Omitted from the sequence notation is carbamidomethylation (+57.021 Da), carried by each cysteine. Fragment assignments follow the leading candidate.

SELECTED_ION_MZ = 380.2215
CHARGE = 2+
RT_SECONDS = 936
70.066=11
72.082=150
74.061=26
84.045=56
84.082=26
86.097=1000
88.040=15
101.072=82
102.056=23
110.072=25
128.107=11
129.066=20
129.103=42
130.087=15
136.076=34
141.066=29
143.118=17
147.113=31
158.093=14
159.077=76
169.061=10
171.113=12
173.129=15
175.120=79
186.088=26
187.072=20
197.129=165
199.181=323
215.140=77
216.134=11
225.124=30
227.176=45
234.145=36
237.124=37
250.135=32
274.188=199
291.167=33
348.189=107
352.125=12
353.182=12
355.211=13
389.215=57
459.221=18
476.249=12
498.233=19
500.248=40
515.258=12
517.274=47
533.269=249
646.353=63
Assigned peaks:
147.11	y1 +K
234.15	y2 +S
291.17	y3 +G
348.19	y4 +G
476.25	y5 +Q
533.27	y6 +G
646.35	y7 +L
227.18	b2 +LL
129.10	y1-H2O
130.09	y1-NH3
216.13	y2-H2O
459.22	y5-NH3
515.26	y6-H2O
199.18	a2
143.12	int. LG-CO
158.09	int. GQ-CO
171.11	int. LG
186.09	int. GQ
84.05	imm. Q-NH3
84.08	imm. K-NH3
86.10	imm. L/I
101.07	imm. Q
ID: LLGQGGSK
ID confidence: firm, 99%
Modified residues: none; Calculated mass: 758.4287 Da; Error: -0.3 ppm; Backbone bonds with an ion: 7 of 7; From protein: RNase III domain-containing protein (FUG_LOCUS237203, A0A4E9DWP1); Organism: Gibberella zeae; Precursor neutral mass: 758.428 Da; Order not shown by the fragments: none

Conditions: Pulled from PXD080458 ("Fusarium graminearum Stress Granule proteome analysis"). In terms of species, the sample is from Fusarium graminearum. Recorded for this sample: extract: stress granule-enriched fraction. Peptides were generated by digestion with trypsin. Spectra from Q Exactive.